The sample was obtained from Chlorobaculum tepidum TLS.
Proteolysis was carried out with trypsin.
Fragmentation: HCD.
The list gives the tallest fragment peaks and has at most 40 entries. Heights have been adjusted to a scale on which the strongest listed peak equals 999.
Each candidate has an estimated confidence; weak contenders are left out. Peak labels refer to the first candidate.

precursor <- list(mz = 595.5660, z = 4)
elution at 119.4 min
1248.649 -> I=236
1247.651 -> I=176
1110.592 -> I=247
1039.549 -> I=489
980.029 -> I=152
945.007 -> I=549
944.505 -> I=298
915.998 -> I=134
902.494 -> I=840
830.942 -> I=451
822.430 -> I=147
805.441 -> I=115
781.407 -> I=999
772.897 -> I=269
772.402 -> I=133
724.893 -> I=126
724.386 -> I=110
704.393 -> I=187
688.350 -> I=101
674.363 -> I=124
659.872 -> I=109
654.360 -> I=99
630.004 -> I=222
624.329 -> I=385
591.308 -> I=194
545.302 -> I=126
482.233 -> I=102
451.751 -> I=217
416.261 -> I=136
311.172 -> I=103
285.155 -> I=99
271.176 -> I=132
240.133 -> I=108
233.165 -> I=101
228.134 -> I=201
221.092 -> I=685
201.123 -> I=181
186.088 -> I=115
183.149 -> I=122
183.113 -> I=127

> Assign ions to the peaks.
183.113 [int. VT-H2O]; 186.088 [int. AGG]; 201.123 [int. VT]; 221.092 [b2]; 228.134 [int. GGL]; 451.751 [y8++]; 591.308 [y5]; 624.329 [y11++]; 630.004 [y18+++]; 704.393 [y6]; 724.386 [y13++]; 724.893 [y13++ M+1]; 772.402 [y14-H2O++]; 772.897 [y14-NH3++]; 781.407 [y14++]; 805.441 [y7]; 822.430 [y15-NH3++]; 830.942 [y15++]; 902.494 [y8]; 915.998 [y17++]; 944.505 [y18++]; 945.007 [y18++ M+1]; 980.029 [y19++]; 1039.549 [y9]; 1110.592 [y10]; 1247.651 [y11]; 1248.649 [y11 M+1]

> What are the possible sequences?
YGVTAGGLVNTVHAHPTLSETVR
Estimated confidence: 99%

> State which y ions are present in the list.
y5, y6, y7, y8, y9, y10, y11, y13, y14, y15, y17, y18 and y19.

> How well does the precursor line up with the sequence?
Error +0.3 ppm vs. calculated m/z 595.5658.